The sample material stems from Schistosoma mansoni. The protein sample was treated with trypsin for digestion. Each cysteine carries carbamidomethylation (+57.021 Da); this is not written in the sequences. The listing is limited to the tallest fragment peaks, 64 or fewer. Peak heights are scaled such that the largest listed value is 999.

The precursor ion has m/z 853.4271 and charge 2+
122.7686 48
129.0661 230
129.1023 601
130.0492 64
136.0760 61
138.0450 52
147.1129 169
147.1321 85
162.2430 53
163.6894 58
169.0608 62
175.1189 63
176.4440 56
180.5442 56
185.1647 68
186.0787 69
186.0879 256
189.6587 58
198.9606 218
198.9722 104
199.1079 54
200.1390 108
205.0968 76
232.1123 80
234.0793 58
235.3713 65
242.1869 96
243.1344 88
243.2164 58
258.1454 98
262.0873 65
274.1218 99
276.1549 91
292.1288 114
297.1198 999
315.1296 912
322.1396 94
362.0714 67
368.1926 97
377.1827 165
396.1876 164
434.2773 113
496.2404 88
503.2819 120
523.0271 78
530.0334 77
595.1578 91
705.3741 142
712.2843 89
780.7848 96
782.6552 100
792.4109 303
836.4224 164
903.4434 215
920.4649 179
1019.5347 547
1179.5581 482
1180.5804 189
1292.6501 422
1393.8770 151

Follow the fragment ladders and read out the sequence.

The precursor at m/z 853.4271, charge 2+, has a neutral mass of 1704.840 Da.

y ions: C-terminus first, starting mass water plus a proton (19.018):
y1 147.1129: +128.0951 = K
y2 276.1549: +129.0420 = E
y4 503.2819: +227.1270 = a gap (could be A + R, or L/I + N, or Q + V, in either order)
y6 705.3741: +202.0922 = a gap (could be A + M, or T + T, in either order)
y7 792.4109: +87.0368 = S
y8 920.4649: +128.0540 = Q
y9 1019.5347: +99.0698 = V
y10 1179.5581: +160.0234 = C(+57.02)
y11 1292.6501: +113.0920 = L/I
The last y ion falls 413.20 short of MH+, which corresponds to a gap that this step does not resolve

The steps fix [413.20]LCVQS[202.0922][227.1270]EK, where a mass stands for residues that they leave open. Each L may be isoleucine.

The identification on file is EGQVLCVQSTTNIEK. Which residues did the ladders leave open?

413.20: EGQV, 413.191 by calculation
202.0922: TT, 202.095 by calculation
227.1270: NI, 227.127 by calculation
The peptide's calculated mass is 1704.835 Da.

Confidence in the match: almost certain
Labelled peaks:
y1-18	129.10
y1	147.11
b2-18	169.06
internal GQ	186.09
internal IE	243.13
y2-18	258.15
internal LC	274.12
y2	276.15
b3-18	297.12
b3	315.13
b4-18	396.19
y4	503.28
y6	705.37
y7	792.41
y8-17	903.44
y8	920.46
y9	1019.53
y10	1179.56
y11	1292.65